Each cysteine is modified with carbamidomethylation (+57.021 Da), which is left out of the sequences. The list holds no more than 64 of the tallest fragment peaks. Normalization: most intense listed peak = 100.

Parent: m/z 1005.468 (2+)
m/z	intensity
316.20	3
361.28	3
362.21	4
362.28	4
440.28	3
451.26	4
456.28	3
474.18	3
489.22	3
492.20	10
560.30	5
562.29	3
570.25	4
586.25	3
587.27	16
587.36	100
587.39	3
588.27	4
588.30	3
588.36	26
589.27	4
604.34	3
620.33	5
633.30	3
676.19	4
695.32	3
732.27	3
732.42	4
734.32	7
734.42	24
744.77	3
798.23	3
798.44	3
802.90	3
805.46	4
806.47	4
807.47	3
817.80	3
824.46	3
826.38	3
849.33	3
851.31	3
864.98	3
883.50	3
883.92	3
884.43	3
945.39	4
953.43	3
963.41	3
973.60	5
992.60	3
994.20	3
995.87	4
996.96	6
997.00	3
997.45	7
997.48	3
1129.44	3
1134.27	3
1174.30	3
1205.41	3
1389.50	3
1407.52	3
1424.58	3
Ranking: {"DQM[Oxidation]TIEDLNEAFPETKL": "99%"}
PTMs: oxidation on M3
Explained intensity: 43%
Cleavages seen: 8 of 16
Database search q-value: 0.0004
From protein: ATP synthase peripheral stalk subunit d, mitochondrial (ATP5PD, O75947)
Taxon: Homo sapiens
Interpreted peaks:
y5	587.36
y6	734.42
b4	492.20
b6	734.32
b8-NH3	945.39
y5-NH3	570.25
y7	805.46
y3	361.28
y15++	883.92
b4-H2O	474.18
b7	849.33

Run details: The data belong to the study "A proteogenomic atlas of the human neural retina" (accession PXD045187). Sampled organism(s): Homo sapiens. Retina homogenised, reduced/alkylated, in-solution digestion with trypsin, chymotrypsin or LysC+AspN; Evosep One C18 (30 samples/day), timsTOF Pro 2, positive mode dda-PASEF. Sample conditions: material: neural retina; clinical group: healthy (no visual impairment). Proteins were digested with chymotrypsin. Spectra were acquired on timsTOF Pro 2. Fragments were measured at unit resolution, so match them within 0.5 m/z.